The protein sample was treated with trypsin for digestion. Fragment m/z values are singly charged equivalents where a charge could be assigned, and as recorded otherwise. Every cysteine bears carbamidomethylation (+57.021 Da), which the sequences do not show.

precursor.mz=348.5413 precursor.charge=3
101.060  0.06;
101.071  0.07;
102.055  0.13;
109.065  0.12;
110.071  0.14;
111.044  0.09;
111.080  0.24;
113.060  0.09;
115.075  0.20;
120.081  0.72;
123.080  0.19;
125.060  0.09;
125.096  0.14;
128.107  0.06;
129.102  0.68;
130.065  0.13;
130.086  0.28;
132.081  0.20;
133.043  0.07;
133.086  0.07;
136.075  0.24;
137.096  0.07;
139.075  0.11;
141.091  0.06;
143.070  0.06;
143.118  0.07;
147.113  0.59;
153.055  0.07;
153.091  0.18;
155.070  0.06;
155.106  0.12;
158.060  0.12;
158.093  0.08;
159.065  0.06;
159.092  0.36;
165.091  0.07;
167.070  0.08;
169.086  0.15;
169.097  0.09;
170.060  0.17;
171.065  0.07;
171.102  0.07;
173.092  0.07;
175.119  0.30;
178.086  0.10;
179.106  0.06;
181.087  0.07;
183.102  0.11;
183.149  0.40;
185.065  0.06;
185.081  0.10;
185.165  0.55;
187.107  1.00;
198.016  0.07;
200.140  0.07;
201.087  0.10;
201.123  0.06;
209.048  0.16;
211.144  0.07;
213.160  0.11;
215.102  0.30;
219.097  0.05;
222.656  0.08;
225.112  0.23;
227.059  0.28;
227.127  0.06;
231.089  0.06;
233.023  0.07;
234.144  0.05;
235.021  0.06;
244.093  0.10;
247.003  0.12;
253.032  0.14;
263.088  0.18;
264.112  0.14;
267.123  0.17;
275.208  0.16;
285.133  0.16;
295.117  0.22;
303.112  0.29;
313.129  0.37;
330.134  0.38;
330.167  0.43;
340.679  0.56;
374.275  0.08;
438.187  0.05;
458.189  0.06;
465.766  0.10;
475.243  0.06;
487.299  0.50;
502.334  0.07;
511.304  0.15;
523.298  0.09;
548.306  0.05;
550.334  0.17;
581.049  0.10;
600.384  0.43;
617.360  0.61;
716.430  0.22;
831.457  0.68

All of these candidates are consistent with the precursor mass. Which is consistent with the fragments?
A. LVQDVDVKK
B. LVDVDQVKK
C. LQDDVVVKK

B: LVDVDQVKK. Ion matches (b and y): 6 for A, 9 for B and 4 for C.

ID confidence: 99%
Peaks accounted for:
ion	m/z
immonium Q	101.071
y1-H2O+	129.102
y1-NH3+	130.086
y1+	147.113
a2+	185.165
b2+	213.160
y2+	275.208
y3+	374.275
y8++	465.766
y4+	502.334
y5+	617.360
y6+	716.430
y7+	831.457